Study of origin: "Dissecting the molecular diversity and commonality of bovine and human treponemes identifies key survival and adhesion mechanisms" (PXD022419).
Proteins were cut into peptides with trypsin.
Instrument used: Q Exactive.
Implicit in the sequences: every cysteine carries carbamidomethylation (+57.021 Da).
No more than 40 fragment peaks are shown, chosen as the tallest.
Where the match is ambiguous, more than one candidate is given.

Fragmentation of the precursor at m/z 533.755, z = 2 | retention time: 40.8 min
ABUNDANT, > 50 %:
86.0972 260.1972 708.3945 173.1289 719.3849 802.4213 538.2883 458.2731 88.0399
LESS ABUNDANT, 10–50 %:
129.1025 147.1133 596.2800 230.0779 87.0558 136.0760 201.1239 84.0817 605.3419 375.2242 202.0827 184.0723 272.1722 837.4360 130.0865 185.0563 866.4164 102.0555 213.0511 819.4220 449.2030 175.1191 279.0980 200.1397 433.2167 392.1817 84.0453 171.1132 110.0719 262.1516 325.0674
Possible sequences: {"NDEGLYDLK": "99%"}
Modified residues: none | Elemental formula: C46H71N11O18 | Calculated mass: 1065.4979 Da | Share of listed intensity explained: 61% | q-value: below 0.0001 | Protein match: Lipoprotein (FUT82_15145, A0A0B7GZB7) | Position in protein: 101-109 | Observed mass: 1065.495 Da | Order not shown by the fragments: N1-D2, G4-L5
Ion assignments: 147.1133 y1, 260.1972 y2, 375.2242 y3, 538.2883 y4, 708.3945 y6, 837.4360 y7, 230.0779 b2, 129.1025 y1-H2O, 130.0865 y1-NH3, 819.4220 y7-H2O, 213.0511 b2-NH3, 87.0558 a1, 202.0827 a2, 171.1132 internal GL, 279.0980 internal YD, 392.1817 internal LYD, 449.2030 internal GLYD, 84.0453 imm E-H2O, 84.0817 imm K-NH3, 86.0972 imm L/I, 88.0399 imm D, 102.0555 imm E, 136.0760 imm Y
Apparently also in the isolation window: SIM(+15.99)NFSVPR, 2+, precursor 533.77. Ions: 175.1191 y1, 201.1239 b2, 272.1722 y2, 458.2731 y4, 605.3419 y5, 719.3849 y6, 866.4164 y7